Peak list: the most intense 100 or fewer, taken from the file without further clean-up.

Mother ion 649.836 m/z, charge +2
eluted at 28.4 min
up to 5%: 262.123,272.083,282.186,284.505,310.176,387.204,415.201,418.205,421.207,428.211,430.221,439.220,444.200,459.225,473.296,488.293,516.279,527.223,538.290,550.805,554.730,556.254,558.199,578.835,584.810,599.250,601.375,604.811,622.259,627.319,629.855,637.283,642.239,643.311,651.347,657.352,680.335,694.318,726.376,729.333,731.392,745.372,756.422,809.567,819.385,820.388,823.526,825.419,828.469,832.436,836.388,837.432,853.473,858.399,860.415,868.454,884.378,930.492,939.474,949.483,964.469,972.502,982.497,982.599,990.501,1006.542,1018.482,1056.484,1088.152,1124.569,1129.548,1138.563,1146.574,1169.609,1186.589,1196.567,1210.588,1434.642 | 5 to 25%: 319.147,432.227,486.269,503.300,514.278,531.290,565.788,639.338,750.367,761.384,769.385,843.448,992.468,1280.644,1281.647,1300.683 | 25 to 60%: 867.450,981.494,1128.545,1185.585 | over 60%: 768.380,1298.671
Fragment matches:
- 310.176: y2+
- 439.220: y3+
- 538.290: y4+
- 639.338: y5+
- 768.380: y6+
- 867.450: y7+
- 981.494: y8+
- 1185.585: y10+
- 432.227: b4+
- 531.290: b5+
- 761.384: b7+
- 421.207: y3-H2O+
- 750.367: y6-H2O+
- 964.469: y8-NH3+
- 415.201: b4-NH3+
- 643.311: b6-NH3+
- 503.300: a5+
- 1298.671: parent+
- 769.385: y6+ iso1
- 868.454: y7+ iso1
- 982.497: y8+ iso1
- 1186.589: y10+ iso1
Candidate: IGFNVETVEYK
Estimated probability: 0.99
Modified residues: none
Theoretical neutral mass: 1297.6554 Da
Share of listed intensity explained: 61%
Bonds covered: 8 of 10
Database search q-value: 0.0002
Precursor neutral mass: 1297.657 Da
Peptide ends: one end was not made by the enzyme

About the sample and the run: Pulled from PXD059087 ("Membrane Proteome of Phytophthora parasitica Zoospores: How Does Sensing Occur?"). The sample was taken from Phytophthora nicotianae. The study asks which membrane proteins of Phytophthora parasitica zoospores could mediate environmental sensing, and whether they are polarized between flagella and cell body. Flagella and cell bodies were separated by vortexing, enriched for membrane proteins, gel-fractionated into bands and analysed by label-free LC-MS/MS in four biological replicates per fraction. Sample details: material: zoospore flagella membrane fraction; time: zoospore stage; medium: V8 liquid medium, then 2% water agar for 7 days, zoospores released in water; extract: membrane-enriched (Mem-PER), SDS-PAGE gel band in-gel tryptic digest. Protease: trypsin. The instrument in this experiment was timsTOF Pro.